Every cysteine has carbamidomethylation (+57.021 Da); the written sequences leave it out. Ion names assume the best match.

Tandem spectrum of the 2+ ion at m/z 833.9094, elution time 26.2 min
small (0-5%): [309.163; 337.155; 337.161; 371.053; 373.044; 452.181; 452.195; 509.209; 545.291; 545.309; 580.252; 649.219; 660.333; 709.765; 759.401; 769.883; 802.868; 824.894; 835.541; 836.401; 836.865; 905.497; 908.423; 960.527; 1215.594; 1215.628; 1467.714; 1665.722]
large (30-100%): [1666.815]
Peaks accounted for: y5 545.31, y6 660.33, y7 759.40, y12 1215.63, y14 1467.71, y15++ 769.88, b4 337.16, b5 452.20, b6 509.21, b7 580.25, b10 908.42, precursor-H2O++ 824.89, precursor 1666.82
Sequence: GAAHDGAQTVVDAN(deam)ALR
How sure: very likely, 90%
Modifications: deamidation on N14
Formula: C68H111N23O26
Calculated mass: 1665.8071 Da
Share of listed intensity explained: 81%
Cleavages seen: 9 of 16
Measured neutral mass: 1665.804 Da
Stretches of unproven order: G1-A2, Q8-V10, A13-R17

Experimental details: Origin (species): Caulobacter vibrioides NA1000. The sample: strain: NA1000; material: whole cells. Protein cleavage by trypsin. Spectra were acquired on timsTOF Pro.